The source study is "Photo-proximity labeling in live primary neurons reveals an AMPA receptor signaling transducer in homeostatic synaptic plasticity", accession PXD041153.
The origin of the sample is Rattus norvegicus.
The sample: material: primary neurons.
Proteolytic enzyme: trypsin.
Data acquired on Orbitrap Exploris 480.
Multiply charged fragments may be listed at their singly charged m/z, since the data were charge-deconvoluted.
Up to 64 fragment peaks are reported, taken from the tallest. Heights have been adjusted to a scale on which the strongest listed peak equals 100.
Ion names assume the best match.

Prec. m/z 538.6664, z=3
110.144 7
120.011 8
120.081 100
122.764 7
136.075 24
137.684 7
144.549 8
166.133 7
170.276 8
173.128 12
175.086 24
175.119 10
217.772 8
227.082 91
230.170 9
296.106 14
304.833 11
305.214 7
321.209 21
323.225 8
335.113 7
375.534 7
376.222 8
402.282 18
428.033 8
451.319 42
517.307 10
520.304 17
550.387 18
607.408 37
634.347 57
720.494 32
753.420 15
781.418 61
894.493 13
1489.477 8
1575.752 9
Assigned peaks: y1+ 451.319; y2+ 550.387; y3+ 607.408; y4+ 720.494; b2+ 520.304; b3+ 634.347; b4+ 781.418; b5+ 894.493; a4+ 753.420; imm. F 120.081; cleaved tag 305.214
Match: [TMTpro]-TNNFIIGVK[TMTpro] (0.99)
PTMs: a TMTpro tag on the N-terminus and a TMTpro tag on K9; Elemental formula: C62[13C]14H126N14[15N]4O19; Calculated mass: 1612.9798 Da; Precursor error: -1.5 ppm; Backbone bonds with an ion: 7 of 8; Order taken from the database: T1-N2